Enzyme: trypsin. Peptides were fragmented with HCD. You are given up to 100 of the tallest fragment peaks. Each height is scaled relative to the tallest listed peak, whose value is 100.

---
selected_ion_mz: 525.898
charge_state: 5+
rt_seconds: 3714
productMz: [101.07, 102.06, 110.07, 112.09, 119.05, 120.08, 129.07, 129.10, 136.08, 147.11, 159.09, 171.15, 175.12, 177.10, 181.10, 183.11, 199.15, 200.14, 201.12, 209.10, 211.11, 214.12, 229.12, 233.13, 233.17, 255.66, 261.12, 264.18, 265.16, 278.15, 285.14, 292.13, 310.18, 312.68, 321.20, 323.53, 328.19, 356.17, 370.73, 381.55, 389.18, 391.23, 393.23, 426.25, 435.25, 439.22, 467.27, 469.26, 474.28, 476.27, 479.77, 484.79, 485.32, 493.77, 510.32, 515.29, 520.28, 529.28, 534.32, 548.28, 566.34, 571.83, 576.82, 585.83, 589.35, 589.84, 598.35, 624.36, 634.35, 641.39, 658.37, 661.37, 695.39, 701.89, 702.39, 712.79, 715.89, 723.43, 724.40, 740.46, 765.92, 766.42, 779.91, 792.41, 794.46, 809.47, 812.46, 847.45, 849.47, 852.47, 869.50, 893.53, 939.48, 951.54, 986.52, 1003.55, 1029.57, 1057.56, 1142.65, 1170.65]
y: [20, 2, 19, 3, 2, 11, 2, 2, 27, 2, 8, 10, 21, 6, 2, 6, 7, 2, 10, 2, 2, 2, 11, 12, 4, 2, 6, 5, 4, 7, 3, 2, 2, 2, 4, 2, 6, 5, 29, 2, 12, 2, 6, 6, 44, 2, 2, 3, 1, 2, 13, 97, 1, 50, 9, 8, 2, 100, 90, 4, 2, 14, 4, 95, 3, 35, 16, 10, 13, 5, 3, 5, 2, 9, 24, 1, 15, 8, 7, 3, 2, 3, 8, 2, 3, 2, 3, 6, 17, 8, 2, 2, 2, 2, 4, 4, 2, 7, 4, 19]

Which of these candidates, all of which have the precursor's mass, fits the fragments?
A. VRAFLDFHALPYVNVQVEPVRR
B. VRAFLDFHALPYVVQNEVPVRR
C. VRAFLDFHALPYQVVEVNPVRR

C.

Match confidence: 0.99
Peak assignments: 101.07 is imm. Q; 102.06 is imm. E; 110.07 is imm. H; 112.09 is imm. R-NH3; 120.08 is imm. F; 136.08 is imm. Y; 171.15 is int. VV-CO; 175.12 is y1; 199.15 is int. VV; 201.12 is int. LD-CO; 209.10 is int. HA; 214.12 is int. VN; 229.12 is int. LD; 233.13 is int. PY-CO; 255.66 is y4-NH3(2+); 261.12 is int. PY; 264.18 is y4(2+); 285.14 is int. FH; 292.13 is int. YQ; 310.18 is int. VVE-H2O; 312.68 is y5-NH3(2+); 321.20 is y5(2+); 323.53 is y8(3+); 328.19 is int. VVE; 356.17 is int. FHA; 370.73 is y6(2+); 389.18 is int. PYQ; 426.25 is y7-H2O(2+); 435.25 is y7(2+); 467.27 is int. NPVR; 469.26 is int. FHAL; 474.28 is b4; 476.27 is y8-NH3(2+); 484.79 is y8(2+); 493.77 is b8(2+); 510.32 is y4-NH3; 520.28 is b13(3+); 529.28 is b9(2+); 534.32 is y9(2+); 576.82 is b10-H2O(2+); 585.83 is b10(2+); 589.35 is y10-H2O(2+); 589.84 is y10-NH3(2+); 598.35 is y10(2+); 624.36 is y5-NH3; 634.35 is b11(2+); 641.39 is y5; 702.39 is b6; 715.89 is b12(2+); 723.43 is y6-NH3; 740.46 is y6; 779.91 is b13(2+); 849.47 is b7; 852.47 is y7-NH3; 869.50 is y7; 951.54 is y8-NH3; 986.52 is b8; 1029.57 is a9; 1057.56 is b9; 1142.65 is a10; 1170.65 is b10